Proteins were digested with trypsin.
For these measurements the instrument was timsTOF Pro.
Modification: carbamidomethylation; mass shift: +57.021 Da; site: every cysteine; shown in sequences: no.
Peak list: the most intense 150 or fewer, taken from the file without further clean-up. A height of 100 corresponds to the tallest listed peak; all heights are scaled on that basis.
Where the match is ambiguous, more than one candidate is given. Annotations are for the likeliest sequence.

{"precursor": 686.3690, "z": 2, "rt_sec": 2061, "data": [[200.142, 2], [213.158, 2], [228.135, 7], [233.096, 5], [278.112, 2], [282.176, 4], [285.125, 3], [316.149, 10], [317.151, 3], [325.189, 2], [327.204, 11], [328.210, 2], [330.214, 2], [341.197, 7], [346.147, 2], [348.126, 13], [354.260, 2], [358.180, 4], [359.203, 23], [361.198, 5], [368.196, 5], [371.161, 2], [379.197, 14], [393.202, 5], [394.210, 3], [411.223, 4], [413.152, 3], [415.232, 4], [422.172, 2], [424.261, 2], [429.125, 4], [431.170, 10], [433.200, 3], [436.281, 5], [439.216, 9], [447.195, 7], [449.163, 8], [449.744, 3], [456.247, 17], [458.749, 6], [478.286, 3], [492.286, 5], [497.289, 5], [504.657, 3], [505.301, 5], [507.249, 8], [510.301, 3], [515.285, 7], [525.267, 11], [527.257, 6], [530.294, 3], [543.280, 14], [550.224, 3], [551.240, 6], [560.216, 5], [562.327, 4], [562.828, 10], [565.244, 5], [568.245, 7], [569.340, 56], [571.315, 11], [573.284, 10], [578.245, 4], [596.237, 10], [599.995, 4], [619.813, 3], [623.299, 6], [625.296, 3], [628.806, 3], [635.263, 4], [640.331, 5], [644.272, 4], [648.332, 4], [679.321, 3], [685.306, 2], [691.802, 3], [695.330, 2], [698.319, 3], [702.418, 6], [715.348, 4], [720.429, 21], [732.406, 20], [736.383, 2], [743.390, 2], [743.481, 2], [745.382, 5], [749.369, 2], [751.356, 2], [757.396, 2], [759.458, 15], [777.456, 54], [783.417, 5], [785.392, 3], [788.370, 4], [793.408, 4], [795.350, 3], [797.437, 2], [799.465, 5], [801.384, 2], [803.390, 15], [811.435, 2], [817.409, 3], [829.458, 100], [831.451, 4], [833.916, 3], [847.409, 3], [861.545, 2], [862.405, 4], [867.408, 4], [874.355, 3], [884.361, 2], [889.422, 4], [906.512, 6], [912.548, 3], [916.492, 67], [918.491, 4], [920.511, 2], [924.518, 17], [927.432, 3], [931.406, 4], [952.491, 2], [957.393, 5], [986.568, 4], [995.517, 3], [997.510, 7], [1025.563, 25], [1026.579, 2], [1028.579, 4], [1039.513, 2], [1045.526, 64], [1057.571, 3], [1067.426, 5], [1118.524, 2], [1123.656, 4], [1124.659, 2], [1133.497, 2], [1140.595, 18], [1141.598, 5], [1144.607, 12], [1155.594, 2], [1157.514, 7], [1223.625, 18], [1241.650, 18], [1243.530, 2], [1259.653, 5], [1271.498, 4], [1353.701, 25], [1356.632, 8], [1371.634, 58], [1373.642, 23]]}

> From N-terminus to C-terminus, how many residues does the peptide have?
A total of 12 residues.

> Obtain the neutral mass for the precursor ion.
A neutral mass of 1370.723 Da follows from (m/z − 1.00728) × 2.

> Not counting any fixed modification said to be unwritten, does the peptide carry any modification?
None.

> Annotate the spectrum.
359.203: y3, 569.340: y5, 732.406: y6, 829.458: y7, 415.232: y7 2+, 916.492: y8, 458.749: y8 2+, 1045.526: y9, 1144.607: y10, 228.135: b2, 327.204: b3, 456.247: b4, 543.280: b5, 640.331: b6, 803.390: b7, 341.197: y3-H2O, 449.744: y8-H2O 2+, 439.216: b4-NH3, 525.267: b5-H2O, 623.299: b6-NH3, 785.392: b7-H2O, 995.517: b9-H2O, 200.142: a2, 515.285: a5, 316.149: internal-VES, 358.180: internal-PYP, 317.151: internal-VES 13C, 328.210: b3 13C

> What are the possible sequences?
#1 LNVESPYPIPSR, 99%

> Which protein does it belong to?
DUF4290 domain-containing protein (BKM63_02035, A0A1J7CDW8), residues 91 to 102 (other genes whose proteins hold it: 1).

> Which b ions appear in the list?
b2, b3, b4, b5, b6 and b7.

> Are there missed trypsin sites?
No, none.

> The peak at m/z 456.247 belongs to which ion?
What appears at m/z 456.247 is b4, namely the first 4 residues (LNVE), charge 1+.